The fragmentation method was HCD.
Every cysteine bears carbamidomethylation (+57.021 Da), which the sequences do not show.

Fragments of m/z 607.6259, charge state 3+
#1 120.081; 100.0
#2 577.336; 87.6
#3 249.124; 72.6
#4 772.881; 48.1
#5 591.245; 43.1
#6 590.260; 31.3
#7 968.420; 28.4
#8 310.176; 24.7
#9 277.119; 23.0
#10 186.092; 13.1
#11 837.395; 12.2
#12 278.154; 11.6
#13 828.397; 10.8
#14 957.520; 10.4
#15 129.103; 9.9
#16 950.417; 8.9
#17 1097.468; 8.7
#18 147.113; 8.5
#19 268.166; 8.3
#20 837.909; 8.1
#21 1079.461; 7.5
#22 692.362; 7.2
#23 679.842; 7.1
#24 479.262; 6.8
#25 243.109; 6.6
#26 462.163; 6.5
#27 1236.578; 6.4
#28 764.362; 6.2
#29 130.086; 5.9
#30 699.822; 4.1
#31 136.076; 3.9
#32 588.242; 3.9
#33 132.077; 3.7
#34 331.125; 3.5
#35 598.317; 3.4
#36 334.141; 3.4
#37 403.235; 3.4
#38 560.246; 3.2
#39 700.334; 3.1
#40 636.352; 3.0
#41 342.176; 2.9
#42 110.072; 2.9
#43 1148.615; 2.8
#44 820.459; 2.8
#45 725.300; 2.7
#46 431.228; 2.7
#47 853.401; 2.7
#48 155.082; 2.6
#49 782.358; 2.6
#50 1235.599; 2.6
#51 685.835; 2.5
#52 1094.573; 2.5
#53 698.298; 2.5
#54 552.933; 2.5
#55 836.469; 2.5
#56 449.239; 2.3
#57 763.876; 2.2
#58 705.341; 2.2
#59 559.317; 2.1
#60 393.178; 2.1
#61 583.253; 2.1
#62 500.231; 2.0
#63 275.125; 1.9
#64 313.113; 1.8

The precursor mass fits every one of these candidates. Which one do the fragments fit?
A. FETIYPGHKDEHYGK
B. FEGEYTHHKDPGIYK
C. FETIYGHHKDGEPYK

B (FEGEYTHHKDPGIYK). Matches (b and y ions) = 4 for A, 14 for B and 5 for C.

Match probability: 0.99
Peak identities: 147.113: y1 +K; 310.176: y2 +Y; 577.336: y5 +PGI; 692.362: y6 +D; 820.459: y7 +K; 957.520: y8 +H; 479.262: y8^2; 1094.573: y9 +H; 598.317: y10^2 +T; 679.842: y11^2 +Y; 772.881: y13^2 +GE; 837.395: y14^2 +E; 277.119: b2 +FE; 334.141: b3 +G; 129.103: y1-H2O; 130.086: y1-NH3; 763.876: y13-H2O^2; 764.362: y13-NH3^2; 828.397: y14-H2O^2; 249.124: a2; 155.082: int PG; 268.166: int PGI; 275.125: int HH; 431.228: int PGIY; 110.072: imm. H; 120.081: imm. F; 136.076: imm. Y